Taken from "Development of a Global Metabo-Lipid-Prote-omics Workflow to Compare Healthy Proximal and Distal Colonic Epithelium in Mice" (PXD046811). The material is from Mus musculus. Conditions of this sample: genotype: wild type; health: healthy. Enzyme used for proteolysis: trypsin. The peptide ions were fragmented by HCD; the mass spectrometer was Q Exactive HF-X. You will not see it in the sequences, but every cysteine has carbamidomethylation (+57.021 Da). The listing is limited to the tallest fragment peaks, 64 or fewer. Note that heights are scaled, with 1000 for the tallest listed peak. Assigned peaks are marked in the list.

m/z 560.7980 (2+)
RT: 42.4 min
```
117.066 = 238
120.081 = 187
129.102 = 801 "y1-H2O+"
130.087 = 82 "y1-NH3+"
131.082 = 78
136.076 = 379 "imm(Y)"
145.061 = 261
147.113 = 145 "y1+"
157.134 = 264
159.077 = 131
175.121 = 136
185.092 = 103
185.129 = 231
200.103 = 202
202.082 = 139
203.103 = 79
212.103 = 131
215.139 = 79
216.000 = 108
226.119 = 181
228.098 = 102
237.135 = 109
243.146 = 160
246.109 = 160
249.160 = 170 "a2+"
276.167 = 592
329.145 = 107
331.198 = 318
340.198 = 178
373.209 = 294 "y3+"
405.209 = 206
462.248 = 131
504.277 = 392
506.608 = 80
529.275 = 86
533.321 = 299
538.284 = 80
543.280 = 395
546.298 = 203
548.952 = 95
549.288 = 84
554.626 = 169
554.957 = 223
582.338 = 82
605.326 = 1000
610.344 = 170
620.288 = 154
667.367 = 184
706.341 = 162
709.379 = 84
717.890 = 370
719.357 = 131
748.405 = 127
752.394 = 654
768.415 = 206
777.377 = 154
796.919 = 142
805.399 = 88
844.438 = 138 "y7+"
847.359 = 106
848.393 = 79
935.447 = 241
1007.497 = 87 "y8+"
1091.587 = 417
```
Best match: LYDKIDPEK - 90%
Modified residues: none
Molecular formula: C51H81N11O17
Monoisotopic mass: 1119.5812 Da
Error: +0.2 ppm
Share of listed intensity explained: 16%
Bonds covered: 4 of 8
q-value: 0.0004
From protein: Acyl carrier protein, mitochondrial (Ndufab1, Q9CR21)
Position in protein: 89-97
Observed mass: 1119.581 Da
Likely interfering peptide: LASAAYPDPSK, charge 2, m/z 560.29; its peaks: b2+ = 185.129, y3+ = 331.198, y5+ = 543.280, y6+ = 706.341, y7+ = 777.377, y9+ = 935.447